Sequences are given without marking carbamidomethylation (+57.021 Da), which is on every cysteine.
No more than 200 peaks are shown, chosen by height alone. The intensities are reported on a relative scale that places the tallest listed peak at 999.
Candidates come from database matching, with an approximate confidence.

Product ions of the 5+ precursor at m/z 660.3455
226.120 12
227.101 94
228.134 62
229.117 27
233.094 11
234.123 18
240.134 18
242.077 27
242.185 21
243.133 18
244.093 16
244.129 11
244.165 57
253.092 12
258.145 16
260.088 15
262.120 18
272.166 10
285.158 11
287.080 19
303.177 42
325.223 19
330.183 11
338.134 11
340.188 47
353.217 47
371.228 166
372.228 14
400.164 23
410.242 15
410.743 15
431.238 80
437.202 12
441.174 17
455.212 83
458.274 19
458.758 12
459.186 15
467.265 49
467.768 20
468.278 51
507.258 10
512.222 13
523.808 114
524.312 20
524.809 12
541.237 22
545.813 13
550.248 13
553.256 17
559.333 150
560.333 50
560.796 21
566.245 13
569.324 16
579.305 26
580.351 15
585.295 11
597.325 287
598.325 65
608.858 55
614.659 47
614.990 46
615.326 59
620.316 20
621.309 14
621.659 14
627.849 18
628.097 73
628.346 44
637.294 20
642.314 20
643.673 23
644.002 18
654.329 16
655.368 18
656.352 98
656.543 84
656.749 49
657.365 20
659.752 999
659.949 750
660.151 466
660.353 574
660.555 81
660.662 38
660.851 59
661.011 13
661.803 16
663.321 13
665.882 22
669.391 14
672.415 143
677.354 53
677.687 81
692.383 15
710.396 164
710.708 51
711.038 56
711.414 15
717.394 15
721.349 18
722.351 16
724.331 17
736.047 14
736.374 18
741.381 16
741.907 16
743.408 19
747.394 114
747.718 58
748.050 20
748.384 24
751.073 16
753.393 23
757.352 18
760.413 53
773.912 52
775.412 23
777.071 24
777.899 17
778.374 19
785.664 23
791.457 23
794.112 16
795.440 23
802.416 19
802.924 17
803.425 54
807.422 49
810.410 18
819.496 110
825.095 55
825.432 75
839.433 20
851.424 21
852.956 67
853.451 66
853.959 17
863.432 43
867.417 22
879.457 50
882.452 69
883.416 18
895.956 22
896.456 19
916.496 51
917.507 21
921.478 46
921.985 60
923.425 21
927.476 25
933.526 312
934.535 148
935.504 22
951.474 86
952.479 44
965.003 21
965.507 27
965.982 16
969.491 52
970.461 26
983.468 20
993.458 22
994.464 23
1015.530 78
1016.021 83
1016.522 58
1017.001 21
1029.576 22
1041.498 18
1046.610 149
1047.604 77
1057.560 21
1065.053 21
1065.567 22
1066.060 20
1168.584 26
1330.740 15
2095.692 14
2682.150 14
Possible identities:
1. KIEPELDGSAQVTSHDASTNGLINFIKQQR picked at isotope +1	high, 90%
Modified residues: none
Formula: C141H230N42O49
Calculated mass: 3295.6797 Da
Cleavages seen: 23 of 29
Source protein: Glucose-6-phosphate isomerase (GPI, P06744)
Species: Homo sapiens
Neutral mass: 3296.691 Da (M+1 peak)
Ions assigned:
227.101 EP internal
228.134 QV internal
229.117 LD internal
234.123 NF-CO internal
242.077 DGS-H2O internal
242.185 b2
243.133 IE internal
253.092 HD internal
260.088 DGS internal
262.120 NF internal
285.158 NGL internal
303.177 y2
340.188 IEP internal
353.217 b3-H2O
371.228 b3
372.228 b3 M+1
410.242 y6++
410.743 y6++ M+1
431.238 y3
441.174 TSHD internal
455.212 PELD internal
458.758 y7-NH3++
467.265 y7++
467.768 y7++ M+1
468.278 b4
523.808 y8++
524.312 y8++ M+1
524.809 y8++ M+2
559.333 y4
560.333 y4 M+1
579.305 b5-H2O
580.351 y9++
597.325 b5
598.325 b5 M+1
608.858 y10++
614.659 y16+++
614.990 y16+++ M+1
615.326 y16+++ M+2
643.673 y17+++
644.002 y17+++ M+1
656.543 prec-H2O^5
656.749 prec-NH3^5
657.365 y11-NH3++
665.882 y11++
672.415 y5
677.354 y18+++
677.687 y18+++ M+1
710.396 b6
795.440 y14++
807.422 b7-H2O
819.496 y6
852.956 y15++
853.451 y15++ M+1
853.959 y15++ M+2
882.452 b8
916.496 y7-NH3
917.507 y7-NH3 M+1
921.478 y16++
921.985 y16++ M+1
933.526 y7
934.535 y7 M+1
951.474 b9-H2O
952.479 b9-H2O M+1
965.003 y17++
965.507 y17++ M+1
969.491 b9
1015.530 y18++
1029.576 y8-NH3
1046.610 y8
1065.053 y19++
1168.584 b11
1330.740 y11

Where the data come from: Source organism: Homo sapiens. The sample: clinical group: rheumatoid arthritis; material: CD14+ monocytes; method: LC-MS/MS Q Exactive. The protease here was trypsin. Fragmentation mode: HCD.